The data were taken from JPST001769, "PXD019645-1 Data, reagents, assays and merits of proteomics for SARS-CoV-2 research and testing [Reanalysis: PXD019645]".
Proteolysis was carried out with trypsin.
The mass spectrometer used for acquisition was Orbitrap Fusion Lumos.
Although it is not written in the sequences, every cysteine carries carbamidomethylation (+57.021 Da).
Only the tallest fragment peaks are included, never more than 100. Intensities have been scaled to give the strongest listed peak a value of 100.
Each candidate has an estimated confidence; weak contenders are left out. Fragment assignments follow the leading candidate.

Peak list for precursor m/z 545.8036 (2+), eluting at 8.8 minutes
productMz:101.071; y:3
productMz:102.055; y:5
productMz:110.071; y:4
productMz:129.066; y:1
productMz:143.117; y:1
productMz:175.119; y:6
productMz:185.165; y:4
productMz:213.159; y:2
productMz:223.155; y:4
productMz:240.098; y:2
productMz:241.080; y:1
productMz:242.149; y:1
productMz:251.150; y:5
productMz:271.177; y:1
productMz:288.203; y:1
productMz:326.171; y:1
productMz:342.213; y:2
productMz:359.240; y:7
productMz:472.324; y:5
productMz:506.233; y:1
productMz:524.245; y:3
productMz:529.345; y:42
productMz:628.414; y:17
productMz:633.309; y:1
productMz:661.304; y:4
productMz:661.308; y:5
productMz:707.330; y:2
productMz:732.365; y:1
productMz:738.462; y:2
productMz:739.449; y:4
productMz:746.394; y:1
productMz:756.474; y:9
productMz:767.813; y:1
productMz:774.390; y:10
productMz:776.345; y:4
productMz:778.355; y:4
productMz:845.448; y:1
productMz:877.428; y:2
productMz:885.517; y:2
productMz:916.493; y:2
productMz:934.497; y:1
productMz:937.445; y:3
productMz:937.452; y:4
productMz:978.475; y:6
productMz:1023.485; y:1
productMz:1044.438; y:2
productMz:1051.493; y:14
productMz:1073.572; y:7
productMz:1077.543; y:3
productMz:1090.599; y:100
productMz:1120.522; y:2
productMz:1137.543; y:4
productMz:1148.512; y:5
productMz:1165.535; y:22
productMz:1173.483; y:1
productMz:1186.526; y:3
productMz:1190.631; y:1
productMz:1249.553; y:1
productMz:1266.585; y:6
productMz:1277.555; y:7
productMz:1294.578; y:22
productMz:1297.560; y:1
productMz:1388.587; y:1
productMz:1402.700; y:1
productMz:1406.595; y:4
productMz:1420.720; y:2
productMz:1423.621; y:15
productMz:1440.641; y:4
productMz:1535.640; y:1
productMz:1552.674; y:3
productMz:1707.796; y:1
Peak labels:
y1 175.119
y3 359.240
y8 934.497
b6 732.365
b7 845.448
b8 916.493
y3-NH3 342.213
precursor 1090.599
immonium E 102.055
First choice: RDELFALAR (confidence 0.90)
Chemical formula: C48H79N15O14 | Precursor error: -0.4 ppm | Matched intensity: 30% | Cleavages seen: 4 of 8 | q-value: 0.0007
Another precursor seems to contribute: VLETLVTVAEEHHR [z=3] - b2 213.159, y6 778.355, y7 877.428, y8 978.475, y9 1077.543, y10 1190.631, y12 1420.720